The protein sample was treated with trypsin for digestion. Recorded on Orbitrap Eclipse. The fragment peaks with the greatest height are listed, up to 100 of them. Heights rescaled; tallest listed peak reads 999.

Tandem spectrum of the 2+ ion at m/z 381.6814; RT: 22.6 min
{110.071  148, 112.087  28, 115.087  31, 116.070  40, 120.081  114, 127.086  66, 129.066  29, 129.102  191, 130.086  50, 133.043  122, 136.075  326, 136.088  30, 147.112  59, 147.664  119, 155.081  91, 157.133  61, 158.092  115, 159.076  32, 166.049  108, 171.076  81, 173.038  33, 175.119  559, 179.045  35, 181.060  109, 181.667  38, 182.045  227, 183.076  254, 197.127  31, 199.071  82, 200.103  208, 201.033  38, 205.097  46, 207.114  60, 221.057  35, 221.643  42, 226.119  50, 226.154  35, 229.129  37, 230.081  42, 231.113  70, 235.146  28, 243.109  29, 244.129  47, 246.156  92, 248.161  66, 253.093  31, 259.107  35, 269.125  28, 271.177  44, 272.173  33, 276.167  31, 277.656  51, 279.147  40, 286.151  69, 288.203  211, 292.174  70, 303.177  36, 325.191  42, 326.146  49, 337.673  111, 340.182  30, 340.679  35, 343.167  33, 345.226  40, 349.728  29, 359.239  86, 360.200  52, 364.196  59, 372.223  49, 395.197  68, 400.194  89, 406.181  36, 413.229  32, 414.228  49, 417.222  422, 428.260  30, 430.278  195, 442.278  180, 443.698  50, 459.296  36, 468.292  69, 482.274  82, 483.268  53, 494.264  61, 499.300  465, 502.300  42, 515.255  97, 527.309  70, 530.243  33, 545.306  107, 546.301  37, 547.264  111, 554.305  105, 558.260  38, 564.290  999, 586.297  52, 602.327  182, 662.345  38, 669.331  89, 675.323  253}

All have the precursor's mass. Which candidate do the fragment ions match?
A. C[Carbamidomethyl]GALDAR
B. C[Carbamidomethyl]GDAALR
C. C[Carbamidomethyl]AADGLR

Option B.

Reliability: 0.99
Peak identities: 175.12 (y1) | 288.20 (y2) | 359.24 (y3) | 430.28 (y4) | 545.31 (y5) | 602.33 (y6) | 158.09 (y1-NH3) | 271.18 (y2-NH3) | 133.04 (a1) | 112.09 (R-NH3 immonium)